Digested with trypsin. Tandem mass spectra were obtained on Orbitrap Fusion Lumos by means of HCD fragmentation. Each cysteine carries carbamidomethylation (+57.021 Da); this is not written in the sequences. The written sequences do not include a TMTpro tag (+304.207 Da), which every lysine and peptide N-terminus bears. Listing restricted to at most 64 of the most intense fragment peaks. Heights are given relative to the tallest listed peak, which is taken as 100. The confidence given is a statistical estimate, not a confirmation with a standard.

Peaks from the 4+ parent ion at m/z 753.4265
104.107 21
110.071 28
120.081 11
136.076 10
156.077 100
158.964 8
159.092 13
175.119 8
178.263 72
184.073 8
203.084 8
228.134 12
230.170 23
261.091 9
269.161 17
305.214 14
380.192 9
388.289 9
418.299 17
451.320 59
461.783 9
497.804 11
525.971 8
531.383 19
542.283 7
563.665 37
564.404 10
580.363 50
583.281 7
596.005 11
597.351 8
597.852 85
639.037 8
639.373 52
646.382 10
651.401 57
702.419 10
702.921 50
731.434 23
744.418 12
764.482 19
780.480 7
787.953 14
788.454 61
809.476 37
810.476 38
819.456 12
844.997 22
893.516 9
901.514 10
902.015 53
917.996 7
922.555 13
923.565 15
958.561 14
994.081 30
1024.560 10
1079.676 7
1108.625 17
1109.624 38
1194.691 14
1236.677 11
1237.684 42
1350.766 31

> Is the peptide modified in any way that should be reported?
No, none.

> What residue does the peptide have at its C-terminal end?
Lysine (K).

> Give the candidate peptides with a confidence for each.
- LNKDDPIGNINLAMEIAEK (prob. 90%)

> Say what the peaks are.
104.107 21 n/a
110.071 28 n/a
120.081 11 n/a
136.076 10 n/a
156.077 100 n/a
158.964 8 n/a
159.092 13 n/a
175.119 8 n/a
178.263 72 n/a
184.073 8 n/a
203.084 8 internal AM
228.134 12 internal NI
230.170 23 n/a
261.091 9 internal ME
269.161 17 n/a
305.214 14 tag ion
380.192 9 n/a
388.289 9 n/a
418.299 17 b1
451.320 59 y1
461.783 9 n/a
497.804 11 n/a
525.971 8 n/a
531.383 19 n/a
542.283 7 n/a
563.665 37 n/a
564.404 10 n/a
580.363 50 y2
583.281 7 n/a
596.005 11 n/a
597.351 8 n/a
597.852 85 b5++
639.037 8 n/a
639.373 52 n/a
646.382 10 b6++
651.401 57 y3
702.419 10 n/a
702.921 50 b7++
731.434 23 b8++
744.418 12 n/a
764.482 19 y4
780.480 7 n/a
787.953 14 n/a
788.454 61 b9++
809.476 37 n/a
810.476 38 n/a
819.456 12 n/a
844.997 22 b10++
893.516 9 y5
901.514 10 n/a
902.015 53 b11++
917.996 7 n/a
922.555 13 n/a
923.565 15 n/a
958.561 14 b12++
994.081 30 b13++
1024.560 10 y6
1079.676 7 b4
1108.625 17 n/a
1109.624 38 n/a
1194.691 14 b5
1236.677 11 n/a
1237.684 42 n/a
1350.766 31 n/a

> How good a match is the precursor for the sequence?
A theoretical m/z of 753.4320 puts the error at -7.3 ppm.

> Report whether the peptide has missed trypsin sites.
1 skipped, after K3.

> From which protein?
Alpha-actinin-2 (Actn2, Q9JI91), residues 203 to 221.

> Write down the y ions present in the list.
y1, y2, y3, y4, y5 and y6.